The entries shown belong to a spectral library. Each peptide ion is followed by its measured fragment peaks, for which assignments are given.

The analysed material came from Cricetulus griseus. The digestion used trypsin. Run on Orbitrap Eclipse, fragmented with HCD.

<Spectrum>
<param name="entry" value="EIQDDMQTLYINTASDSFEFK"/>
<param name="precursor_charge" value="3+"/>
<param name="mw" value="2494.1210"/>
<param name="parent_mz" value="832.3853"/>
<mz>1422.666 1421.661 1404.637 1304.678 1258.599 1241.578 1221.711 1191.599 1145.513 1131.595 1128.494 1127.503 1081.563 1078.511 1074.480 1070.550 1063.037 1062.041 1057.568 1056.470 1046.543 1037.625 1031.471 1014.010 978.491 969.484 961.395 956.550 949.469 943.385 939.478 938.978 930.423 914.464 907.932 905.455 870.945 859.385 836.384 814.403 772.354 754.362 712.461 707.341 676.343 657.325 611.359 583.237 576.302 519.317 359.120 353.183 294.182 260.197 249.160 243.134 228.135 216.098 215.139 201.123 197.129 181.629 175.119 173.128</mz>
<intensity>21 19 13 14 27 16 44 57 75 10 24 15 18 54 16 40 14 11 10 12 16 11 41 100 28 12 24 17 46 20 20 13 57 14 11 17 38 46 39 50 14 10 11 31 38 25 12 20 16 17 10 24 22 13 16 22 12 21 45 11 24 15 22 12</intensity>
<assignment>"y12 isotope" "y12" "y12-NH3" "" "y11" "y11-NH3" "" "" "y10" "" "y10-NH3" "y10-H2O" "" "" "b9" "" "" "" "" "b9-H2O" "" "" "y9" "" "" "" "b8" "" "" "b8-H2O" "" "" "y8" "" "" "" "" "y7" "" "" "y6" "" "" "" "" "y5" "" "b5-H2O" "" "" "int. QDD" "b3-H2O" "y2" "" "" "b2" "" "" "a2" "" "" "" "" ""</assignment>
</Spectrum>
Reliability: almost certain, 99%

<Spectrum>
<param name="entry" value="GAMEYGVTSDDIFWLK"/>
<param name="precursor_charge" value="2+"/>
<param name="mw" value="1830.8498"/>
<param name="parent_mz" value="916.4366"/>
<mz>1572.765 1444.720 1443.717 1399.708 1377.701 1306.668 1280.654 1280.499 1257.657 1223.633 1219.635 1134.545 1124.564 1063.040 1023.515 1020.536 1020.021 978.453 957.466 936.475 868.377 865.376 821.452 787.407 706.429 690.294 682.395 680.303 593.346 552.212 524.216 507.193 463.197 456.252 446.277 424.154 421.173 389.149 361.154 348.157 332.126 293.114 292.130 261.091 260.197 260.107 258.145 258.109 233.095 227.103 221.092 215.085 213.087 212.103 201.124 200.140 199.107 185.165 181.631 181.621 175.119 173.128 159.092 147.113</mz>
<intensity>10 49 47 8 13 21 98 8 20 26 23 9 100 13 35 9 8 8 8 13 9 9 10 8 20 8 9 8 36 10 11 9 10 19 30 8 11 34 13 8 9 10 9 47 24 36 8 11 10 16 10 20 8 9 10 9 9 8 19 23 47 14 18 19</intensity>
<assignment>"y13" "y12 isotope" "y12" "" "" "" "y11" "" "" "y10" "" "" "y9" "" "y8" "" "" "" "" "y7" "" "" "y6" "" "y5" "b7-H2O" "" "" "y4" "b5" "a5" "" "" "" "y3" "int. MEY" "" "b4" "a4" "" "int. AME" "int. EY" "" "int. ME" "y2" "b3" "int. GVT" "" "int. ME-CO" "" "int. YG" "" "" "" "int. VT" "" "" "" "" "" "" "int. VT-CO" "imm(W)" "y1"</assignment>
</Spectrum>
Reliability: almost certain, 99%